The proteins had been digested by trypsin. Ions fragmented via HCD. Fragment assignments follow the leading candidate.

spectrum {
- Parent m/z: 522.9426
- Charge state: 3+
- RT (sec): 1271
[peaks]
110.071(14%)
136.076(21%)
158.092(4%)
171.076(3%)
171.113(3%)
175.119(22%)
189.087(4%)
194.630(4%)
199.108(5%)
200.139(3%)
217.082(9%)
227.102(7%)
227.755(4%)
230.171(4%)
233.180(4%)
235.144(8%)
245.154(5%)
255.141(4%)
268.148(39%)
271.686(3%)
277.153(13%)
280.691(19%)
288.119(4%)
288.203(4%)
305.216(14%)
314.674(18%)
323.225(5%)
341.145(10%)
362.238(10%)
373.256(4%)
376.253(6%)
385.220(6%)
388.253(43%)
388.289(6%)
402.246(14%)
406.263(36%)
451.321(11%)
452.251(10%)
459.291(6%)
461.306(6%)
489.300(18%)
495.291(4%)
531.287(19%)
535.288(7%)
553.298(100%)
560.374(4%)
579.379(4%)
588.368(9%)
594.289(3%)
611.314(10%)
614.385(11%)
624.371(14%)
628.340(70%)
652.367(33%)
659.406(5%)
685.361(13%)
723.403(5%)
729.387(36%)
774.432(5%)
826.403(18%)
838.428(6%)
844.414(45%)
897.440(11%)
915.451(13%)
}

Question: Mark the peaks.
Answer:
158.092  y1-NH3
171.113  int. VA
175.119  y1
189.087  int. DT-CO
199.108  int. TP
217.082  int. DT
227.102  int. PE
288.119  int. ADT
288.203  y2
305.216  cleaved tag
314.674  y5^2+
341.145  int. PEN
385.220  y3-NH3
402.246  y3
406.263  b1
489.300  b2-CH4SO
531.287  y4
535.288  b2-H2O
553.298  b2
588.368  b3-CH4SO
611.314  y5-NH3
624.371  a3
628.340  y5
652.367  b3
659.406  b4-CH4SO
723.403  b4
729.387  y6
774.432  b5-CH4SO
826.403  y7-H2O
838.428  b5
844.414  y7
897.440  y8-H2O
915.451  y8

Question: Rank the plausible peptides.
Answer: (tmtpro)-TM(ox)VADTPENLR, probability 99%

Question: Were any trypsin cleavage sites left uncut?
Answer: Missed cleavages: none.

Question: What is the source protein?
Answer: LIM and SH3 domain protein 1 (LASP1, Q14847), residues 63 to 73.

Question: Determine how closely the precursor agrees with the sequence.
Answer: The m/z calculates to 522.9421, so the error is +1.0 ppm.